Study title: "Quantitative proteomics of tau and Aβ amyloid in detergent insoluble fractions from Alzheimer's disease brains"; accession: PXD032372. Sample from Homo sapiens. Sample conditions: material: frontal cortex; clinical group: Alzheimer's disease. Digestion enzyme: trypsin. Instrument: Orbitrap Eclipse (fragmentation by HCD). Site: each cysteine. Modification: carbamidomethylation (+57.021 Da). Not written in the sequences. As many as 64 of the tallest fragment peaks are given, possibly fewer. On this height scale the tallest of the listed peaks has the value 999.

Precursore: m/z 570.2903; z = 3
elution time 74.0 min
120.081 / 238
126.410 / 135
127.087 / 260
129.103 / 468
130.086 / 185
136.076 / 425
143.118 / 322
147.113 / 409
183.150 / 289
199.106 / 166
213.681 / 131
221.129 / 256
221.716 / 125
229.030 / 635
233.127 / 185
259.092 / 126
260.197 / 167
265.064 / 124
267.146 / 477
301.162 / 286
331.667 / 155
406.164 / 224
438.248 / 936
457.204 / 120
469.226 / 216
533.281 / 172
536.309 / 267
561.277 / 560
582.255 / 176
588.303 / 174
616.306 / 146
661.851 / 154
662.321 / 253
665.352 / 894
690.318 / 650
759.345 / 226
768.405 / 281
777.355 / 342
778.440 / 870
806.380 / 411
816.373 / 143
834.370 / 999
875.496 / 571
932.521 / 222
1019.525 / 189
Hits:
* GSRPYESGPLEEFLK 99%
Modified residues: none
Formula: C77H117N19O25
Share of listed intensity explained: 69%
Observed mass: 1707.849 Da
Order taken from the database: G1-R3, P4-Y5, E12-F13
Annotation: 120.081 [imm. F], 129.103 [y1-H2O], 130.086 [y1-NH3], 136.076 [imm. Y], 147.113 [y1], 259.092 [int EE], 260.197 [y2], 301.162 [b3], 406.164 [int EEF], 438.248 [y7 2+], 457.204 [b9-H2O 2+], 469.226 [int PLEE], 533.281 [a5], 536.309 [y4], 561.277 [b5], 665.352 [y5], 690.318 [b6], 759.345 [b7-H2O], 777.355 [b7], 778.440 [y6], 806.380 [a8], 816.373 [b8-H2O], 834.370 [b8], 875.496 [y7], 932.521 [y8]